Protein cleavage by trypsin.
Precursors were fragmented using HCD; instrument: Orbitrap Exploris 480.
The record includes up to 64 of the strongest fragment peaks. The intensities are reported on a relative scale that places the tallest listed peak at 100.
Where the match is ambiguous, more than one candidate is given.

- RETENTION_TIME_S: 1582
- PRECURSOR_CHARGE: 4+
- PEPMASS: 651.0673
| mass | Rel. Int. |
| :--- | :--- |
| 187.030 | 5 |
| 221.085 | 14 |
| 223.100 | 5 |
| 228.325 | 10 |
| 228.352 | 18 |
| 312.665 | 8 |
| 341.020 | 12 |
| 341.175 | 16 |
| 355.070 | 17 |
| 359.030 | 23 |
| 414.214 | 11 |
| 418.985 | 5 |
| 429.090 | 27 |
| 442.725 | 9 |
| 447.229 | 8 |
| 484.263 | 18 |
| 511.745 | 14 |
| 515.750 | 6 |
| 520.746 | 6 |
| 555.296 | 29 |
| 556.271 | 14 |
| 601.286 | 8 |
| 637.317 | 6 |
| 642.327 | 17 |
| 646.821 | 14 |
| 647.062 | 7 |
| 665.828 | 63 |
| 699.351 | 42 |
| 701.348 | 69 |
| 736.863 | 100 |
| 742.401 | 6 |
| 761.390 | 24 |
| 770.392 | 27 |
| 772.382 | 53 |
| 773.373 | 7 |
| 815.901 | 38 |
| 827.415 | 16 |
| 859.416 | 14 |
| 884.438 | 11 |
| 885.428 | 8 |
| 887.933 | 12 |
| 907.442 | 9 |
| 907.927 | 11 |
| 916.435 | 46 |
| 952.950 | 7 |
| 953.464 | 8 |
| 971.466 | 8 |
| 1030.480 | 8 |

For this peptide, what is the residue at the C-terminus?
Arginine [R].

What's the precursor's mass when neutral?
It is 2600.240 Da, since (m/z − 1.00728) × 4 gives that value.

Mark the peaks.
[(447.229, "y(5)"), (761.390, "y(9)"), (1030.480, "y(12)"), (515.750, "y(12)(2+)"), (637.317, "y(14)(2+)"), (665.828, "y(15)(2+)"), (701.348, "y(16)(2+)"), (736.863, "y(17)(2+)"), (772.382, "y(18)(2+)"), (815.901, "y(19)(2+)"), (859.416, "y(20)(2+)"), (887.933, "y(21)(2+)"), (916.435, "y(22)(2+)"), (484.263, "b(5)"), (555.296, "b(6)"), (642.327, "b(7)"), (699.351, "b(8)"), (770.392, "b(9)"), (827.415, "b(10)"), (414.214, "b(10)(2+)"), (884.438, "b(11)"), (442.725, "b(11)(2+)"), (971.466, "b(12)"), (907.442, "y(22)-H2O(2+)"), (907.927, "y(22)-NH3(2+)"), (312.665, "b(7)-H2O(2+)"), (341.175, "b(8)-H2O(2+)"), (953.464, "b(12)-H2O"), (520.746, "b(13)-H2O(2+)"), (556.271, "b(14)-H2O(2+)"), (742.401, "a(9)"), (646.821, "prec-NH3(4+)")]

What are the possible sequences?
RAANAASGAGGSSAAAGSRPGDGGSLGSGAR
Estimated confidence: very strong

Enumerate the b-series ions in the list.
b5, b6, b7, b8, b9, b10, b11 and b12.

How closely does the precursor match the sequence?
We calculate m/z 651.0673, so the error is 0.0 ppm.